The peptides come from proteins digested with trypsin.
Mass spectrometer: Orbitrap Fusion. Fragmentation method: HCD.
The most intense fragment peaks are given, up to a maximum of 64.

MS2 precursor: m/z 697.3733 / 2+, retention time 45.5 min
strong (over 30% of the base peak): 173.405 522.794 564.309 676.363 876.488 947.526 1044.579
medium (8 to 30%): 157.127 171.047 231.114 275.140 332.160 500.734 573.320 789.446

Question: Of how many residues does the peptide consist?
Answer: 13 amino acid residues.

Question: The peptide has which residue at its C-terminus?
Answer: K (lysine).

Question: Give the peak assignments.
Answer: b2-18 at 231.114 | b3-18 at 332.160 | y10^2 at 522.794 | y11-18^2 at 564.309 | y11^2 at 573.320 | y8 at 876.488 | y9 at 947.526 | y10 at 1044.579

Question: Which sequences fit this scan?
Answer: FTTPASLAVDLMK
Match confidence: 0.99
Not ruled out: nothing close

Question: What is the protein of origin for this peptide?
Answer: DNA polymerase III subunit beta (dnaN, A0A0D8FT37), residues 63 to 75.

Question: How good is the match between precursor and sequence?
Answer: Taking 697.3734 as the calculated m/z, the error equals -0.2 ppm.

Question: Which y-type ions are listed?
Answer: y8, y9, y10 and y11.

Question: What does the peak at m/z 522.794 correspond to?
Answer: m/z 522.794, ion y10^2, the last 10 residues (PASLAVDLMK), charge 2+.